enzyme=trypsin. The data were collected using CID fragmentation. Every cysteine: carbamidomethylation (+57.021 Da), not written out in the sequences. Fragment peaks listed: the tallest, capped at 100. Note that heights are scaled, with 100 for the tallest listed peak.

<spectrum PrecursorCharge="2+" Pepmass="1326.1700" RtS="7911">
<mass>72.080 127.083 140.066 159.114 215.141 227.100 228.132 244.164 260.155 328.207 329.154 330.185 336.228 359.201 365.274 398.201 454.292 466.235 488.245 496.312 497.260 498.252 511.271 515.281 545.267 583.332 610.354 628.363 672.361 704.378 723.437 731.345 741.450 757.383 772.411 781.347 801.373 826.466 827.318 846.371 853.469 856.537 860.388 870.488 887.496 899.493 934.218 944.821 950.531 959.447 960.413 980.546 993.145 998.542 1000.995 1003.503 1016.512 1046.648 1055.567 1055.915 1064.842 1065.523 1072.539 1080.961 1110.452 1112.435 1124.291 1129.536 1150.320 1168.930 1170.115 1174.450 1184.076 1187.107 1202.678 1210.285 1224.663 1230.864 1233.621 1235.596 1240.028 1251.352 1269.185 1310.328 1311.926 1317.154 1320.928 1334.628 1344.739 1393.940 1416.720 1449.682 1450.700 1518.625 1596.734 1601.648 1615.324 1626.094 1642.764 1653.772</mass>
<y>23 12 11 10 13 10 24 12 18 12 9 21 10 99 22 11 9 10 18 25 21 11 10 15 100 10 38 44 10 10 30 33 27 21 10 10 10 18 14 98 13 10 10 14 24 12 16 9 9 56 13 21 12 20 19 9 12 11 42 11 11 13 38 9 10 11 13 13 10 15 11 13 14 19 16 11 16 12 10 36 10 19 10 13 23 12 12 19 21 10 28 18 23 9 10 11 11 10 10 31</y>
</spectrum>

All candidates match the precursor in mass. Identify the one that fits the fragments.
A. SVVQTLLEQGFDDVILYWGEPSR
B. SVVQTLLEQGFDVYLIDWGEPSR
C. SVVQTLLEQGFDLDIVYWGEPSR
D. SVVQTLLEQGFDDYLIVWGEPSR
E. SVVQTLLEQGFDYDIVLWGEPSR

Candidate B: SVVQTLLEQGFDVYLIDWGEPSR. Counting the matched b and y ions gives 12 for A, 17 for B, 12 for C, 12 for D and 12 for E.

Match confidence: very strong
Fragment matches: y3+ 359.201; y4+ 488.245; y5+ 545.267; y6+ 731.345; y7+ 846.371; y8+ 959.447; y9+ 1072.539; y10+ 1235.596; y12+ 1449.682; y13+ 1596.734; y14+ 1653.772; b5+ 515.281; b6+ 628.363; b7+ 741.450; b8+ 870.488; b9+ 998.542; b10+ 1055.567; b13+ 1416.720; y17-H2O++ 1003.503; b5-H2O+ 497.260; b5-NH3+ 498.252; b6-H2O+ 610.354; b7-H2O+ 723.437; b8-NH3+ 853.469; b9-H2O+ 980.546; a2+ 159.114; precursor-H2O++ 1317.154; int(EP) 227.100; int(VQ) 228.132; immonium V 72.080